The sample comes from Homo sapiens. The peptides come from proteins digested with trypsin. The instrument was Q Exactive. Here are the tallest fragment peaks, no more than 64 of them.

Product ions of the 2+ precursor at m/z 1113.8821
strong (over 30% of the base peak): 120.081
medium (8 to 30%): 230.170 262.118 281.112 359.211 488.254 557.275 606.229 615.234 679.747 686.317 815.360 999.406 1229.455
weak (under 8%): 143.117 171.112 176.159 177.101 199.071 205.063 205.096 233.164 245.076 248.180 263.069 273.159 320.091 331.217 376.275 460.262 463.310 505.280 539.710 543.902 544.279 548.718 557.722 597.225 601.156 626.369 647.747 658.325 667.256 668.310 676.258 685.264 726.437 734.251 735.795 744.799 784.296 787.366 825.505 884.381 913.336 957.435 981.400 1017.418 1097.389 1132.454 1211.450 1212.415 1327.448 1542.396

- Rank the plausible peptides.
  [+229.1629]-EES[+79.9663]EES[+79.9663]DDDM[+15.9949]GFGLFD (firm, 99%)

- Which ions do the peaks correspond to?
  281.11 (y2), 359.21 (b1), 488.25 (b2), 784.30 (b4), 913.34 (b5), 557.28 (b3-H3PO4), 686.32 (b4-H3PO4), 815.36 (b5-H3PO4), 1097.39 (b7-H3PO4), 1212.42 (b8-H3PO4), 1327.45 (b9-H3PO4), 331.22 (a1), 460.26 (a2), 143.12 (int. GL-CO), 171.11 (int. GL), 177.10 (int. GF-CO), 205.06 (int. M[+15.9949]G), 205.10 (int. GF), 262.12 (int. GFG), 263.07 (int. DM[+15.9949]), 320.09 (int. DM[+15.9949]G), 120.08 (imm(F)), 230.17 (cleaved tag)